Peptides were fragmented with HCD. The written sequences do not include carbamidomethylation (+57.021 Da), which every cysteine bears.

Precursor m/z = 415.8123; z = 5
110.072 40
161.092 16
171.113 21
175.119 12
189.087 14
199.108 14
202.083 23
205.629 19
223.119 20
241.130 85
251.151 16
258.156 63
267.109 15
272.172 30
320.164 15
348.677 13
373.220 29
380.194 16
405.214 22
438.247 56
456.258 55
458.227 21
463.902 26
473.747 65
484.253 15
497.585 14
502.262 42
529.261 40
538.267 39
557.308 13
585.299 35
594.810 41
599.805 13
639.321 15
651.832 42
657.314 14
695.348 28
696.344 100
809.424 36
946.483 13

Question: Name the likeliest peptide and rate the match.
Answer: TRPTETSNLEHLGHETPR [99%]

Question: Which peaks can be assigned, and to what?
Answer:
175.119 y1
272.172 y2
373.220 y3
502.262 y4
639.321 y5
320.164 y5++
696.344 y6
348.677 y6++
809.424 y7
405.214 y7++
946.483 y8
473.747 y8++
538.267 y9++
594.810 y10++
651.832 y11++
695.348 y12++
463.902 y12+++
497.585 y13+++
258.156 b2
456.258 b4
585.299 b5
484.253 y4-H2O
529.261 y9-H2O++
241.130 b2-NH3
438.247 b4-H2O
557.308 a5
161.092 internal TS-CO
171.113 internal LG
189.087 internal TS
199.108 internal PT
202.083 internal SN
251.151 internal HL
267.109 internal EH
380.194 internal LEH
110.072 immonium H